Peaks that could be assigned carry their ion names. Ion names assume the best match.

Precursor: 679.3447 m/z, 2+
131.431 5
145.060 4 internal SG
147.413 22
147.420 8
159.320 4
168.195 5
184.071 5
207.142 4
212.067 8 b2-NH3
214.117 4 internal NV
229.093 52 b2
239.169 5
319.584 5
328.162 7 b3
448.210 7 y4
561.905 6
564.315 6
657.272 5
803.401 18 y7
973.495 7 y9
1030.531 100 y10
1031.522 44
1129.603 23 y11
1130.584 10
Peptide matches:
- NNVGGLQNISGER	90%
Molecular formula: C54H92N20O21
Measured neutral mass: 1356.675 Da

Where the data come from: Species in the dataset: Spodoptera frugiperda and Trichoplusia ni. The sample: strain: High Five; material: cells; extract: tryptic peptides, high pH reversed-phase prefractionated; method: MaxQuant Andromeda peak list, HCD FTMS. For digestion, trypsin was used. Fragment m/z values are singly charged equivalents where a charge could be assigned, and as recorded otherwise.